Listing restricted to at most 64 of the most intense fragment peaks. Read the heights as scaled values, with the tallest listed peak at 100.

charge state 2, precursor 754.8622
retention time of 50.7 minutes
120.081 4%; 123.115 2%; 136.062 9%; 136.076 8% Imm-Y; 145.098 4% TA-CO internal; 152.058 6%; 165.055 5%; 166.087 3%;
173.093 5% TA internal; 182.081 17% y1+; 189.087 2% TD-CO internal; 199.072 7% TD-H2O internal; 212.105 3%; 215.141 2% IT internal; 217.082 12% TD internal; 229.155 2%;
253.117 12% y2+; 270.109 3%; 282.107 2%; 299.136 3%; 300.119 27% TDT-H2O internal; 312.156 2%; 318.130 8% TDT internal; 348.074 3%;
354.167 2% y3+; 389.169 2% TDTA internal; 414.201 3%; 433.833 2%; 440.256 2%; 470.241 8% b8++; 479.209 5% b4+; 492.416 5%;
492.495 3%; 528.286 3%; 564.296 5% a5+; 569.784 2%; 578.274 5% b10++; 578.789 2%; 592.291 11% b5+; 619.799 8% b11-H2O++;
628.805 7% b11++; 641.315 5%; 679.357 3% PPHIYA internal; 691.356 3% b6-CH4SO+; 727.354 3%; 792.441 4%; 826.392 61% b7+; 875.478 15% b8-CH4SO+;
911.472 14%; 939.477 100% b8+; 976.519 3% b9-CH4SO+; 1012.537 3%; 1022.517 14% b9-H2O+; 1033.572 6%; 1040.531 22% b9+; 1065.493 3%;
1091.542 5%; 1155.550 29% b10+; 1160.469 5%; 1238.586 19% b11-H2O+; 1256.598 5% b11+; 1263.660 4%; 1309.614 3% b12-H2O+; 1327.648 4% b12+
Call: M(ox)PPHIYAITDTAY
Probability: 99%
Modifications: oxidation on M1; Theoretical neutral mass: 1507.7017 Da; Matched intensity: 78%; Cleavages seen: 8 of 12; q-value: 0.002; From protein: Myosin-9 (MYH9, P35579); Location: 146-158; Neutral mass: 1507.710 Da; Residues the ladder does not order: M1-H4, Y6-A7

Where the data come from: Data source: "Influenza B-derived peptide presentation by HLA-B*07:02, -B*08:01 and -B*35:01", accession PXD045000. The origin of the sample is Homo sapiens. Sample details: strain: C1R.B*35:01; material: B-lymphoblastoid cells; genotype: transfected with HLA-B*35:01; treatment: uninfected; extract: HLA class I peptides immunopurified with W6/32 antibody; fraction: pool 2. No enzymatic digestion preceded the measurement of these peptides. Instrument of acquisition: Q Exactive.